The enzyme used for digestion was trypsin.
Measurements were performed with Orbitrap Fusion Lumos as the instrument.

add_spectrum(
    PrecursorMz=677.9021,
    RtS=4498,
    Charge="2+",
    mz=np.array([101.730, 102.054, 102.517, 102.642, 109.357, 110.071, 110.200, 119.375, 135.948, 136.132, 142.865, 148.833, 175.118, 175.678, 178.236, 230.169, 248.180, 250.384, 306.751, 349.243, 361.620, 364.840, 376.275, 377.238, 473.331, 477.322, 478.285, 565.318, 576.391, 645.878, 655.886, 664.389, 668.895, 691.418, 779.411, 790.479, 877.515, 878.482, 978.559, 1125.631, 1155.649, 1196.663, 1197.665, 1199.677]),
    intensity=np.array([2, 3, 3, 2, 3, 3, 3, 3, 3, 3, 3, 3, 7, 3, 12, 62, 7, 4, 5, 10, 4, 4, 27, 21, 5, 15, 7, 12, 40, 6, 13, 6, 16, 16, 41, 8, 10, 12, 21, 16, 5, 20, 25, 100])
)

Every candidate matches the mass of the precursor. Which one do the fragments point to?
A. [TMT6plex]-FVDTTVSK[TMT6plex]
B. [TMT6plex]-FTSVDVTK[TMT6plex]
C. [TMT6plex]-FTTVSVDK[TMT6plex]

Choose B, [TMT6plex]-FTSVDVTK[TMT6plex]. Matching the b and y ions to the spectrum gives 3 for A, 13 for B and 5 for C.

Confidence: 0.99
Assignments: {"whole tag": 230.169, "a1": 349.243, "y1": 376.275, "b1": 377.238, "y2": 477.322, "b2": 478.285, "b3": 565.318, "y3": 576.391, "b4": 664.389, "p-H2O(2+)": 668.895, "y4": 691.418, "b5": 779.411, "y5": 790.479, "y6": 877.515, "b6": 878.482, "y7": 978.559}